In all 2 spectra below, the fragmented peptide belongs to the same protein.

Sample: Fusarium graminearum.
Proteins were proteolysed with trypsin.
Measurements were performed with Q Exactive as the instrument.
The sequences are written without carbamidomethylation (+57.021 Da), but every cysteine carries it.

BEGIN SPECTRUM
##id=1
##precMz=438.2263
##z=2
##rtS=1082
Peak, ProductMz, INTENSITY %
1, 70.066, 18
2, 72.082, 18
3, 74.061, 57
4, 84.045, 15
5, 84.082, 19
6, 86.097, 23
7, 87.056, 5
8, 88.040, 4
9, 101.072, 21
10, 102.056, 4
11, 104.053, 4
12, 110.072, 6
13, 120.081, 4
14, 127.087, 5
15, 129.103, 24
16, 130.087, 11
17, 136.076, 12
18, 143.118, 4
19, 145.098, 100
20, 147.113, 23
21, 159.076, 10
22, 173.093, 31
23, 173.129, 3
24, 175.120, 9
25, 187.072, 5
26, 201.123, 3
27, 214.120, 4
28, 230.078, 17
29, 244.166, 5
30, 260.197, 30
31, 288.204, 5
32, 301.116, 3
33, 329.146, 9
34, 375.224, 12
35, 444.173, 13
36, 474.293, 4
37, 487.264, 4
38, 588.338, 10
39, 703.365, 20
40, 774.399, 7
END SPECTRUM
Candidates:
#1 TADNVDLK (99%)
Ion assignments:
- 147.113: y1
- 260.197: y2
- 375.224: y3
- 474.293: y4
- 588.338: y5
- 703.365: y6
- 774.399: y7
- 173.093: b2
- 129.103: y1-H2O
- 130.087: y1-NH3
- 74.061: a1
- 145.098: a2
- 159.076: internal-AD-CO
- 187.072: internal-AD
- 214.120: internal-NV
- 230.078: internal-DN
- 301.116: internal-ADN
- 329.146: internal-DNV
- 444.173: internal-DNVD
- 72.082: immonium V
- 84.082: immonium K-NH3
- 86.097: immonium L/I
- 87.056: immonium N
- 88.040: immonium D

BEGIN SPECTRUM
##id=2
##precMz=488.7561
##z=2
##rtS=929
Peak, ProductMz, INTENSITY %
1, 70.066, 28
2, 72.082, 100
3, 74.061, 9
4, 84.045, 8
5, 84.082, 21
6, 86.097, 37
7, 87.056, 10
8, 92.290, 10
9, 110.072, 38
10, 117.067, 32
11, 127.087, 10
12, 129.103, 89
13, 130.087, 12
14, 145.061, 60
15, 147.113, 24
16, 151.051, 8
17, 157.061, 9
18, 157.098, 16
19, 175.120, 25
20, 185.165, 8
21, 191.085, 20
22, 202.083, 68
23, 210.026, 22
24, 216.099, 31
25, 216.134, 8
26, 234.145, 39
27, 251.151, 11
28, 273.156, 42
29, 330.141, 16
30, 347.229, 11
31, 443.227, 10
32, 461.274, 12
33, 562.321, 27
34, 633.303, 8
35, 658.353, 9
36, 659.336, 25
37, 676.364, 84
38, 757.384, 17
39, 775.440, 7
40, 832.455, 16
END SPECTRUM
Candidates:
#1 SGGVNTNISK (99%)
Ion assignments:
- 147.113: y1
- 234.145: y2
- 347.229: y3
- 461.274: y4
- 562.321: y5
- 676.364: y6
- 775.440: y7
- 832.455: y8
- 145.061: b2
- 202.083: b3
- 129.103: y1-H2O
- 130.087: y1-NH3
- 216.134: y2-H2O
- 658.353: y6-H2O
- 659.336: y6-NH3
- 117.067: a2
- 157.098: internal-GV
- 216.099: internal-NT
- 330.141: internal-NTN
- 443.227: internal-NTNI
- 72.082: immonium V
- 74.061: immonium T
- 84.082: immonium K-NH3
- 86.097: immonium L/I
- 87.056: immonium N

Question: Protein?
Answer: T-complex protein 1 subunit delta (FUG_LOCUS145491, A0A2H3G4N4, Gibberella zeae).

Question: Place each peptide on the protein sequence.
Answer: TADNVDLK (195-202), SGGVNTNISK (494-503).

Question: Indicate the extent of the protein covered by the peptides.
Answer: The covered part amounts to 18 of 537 residues (3%).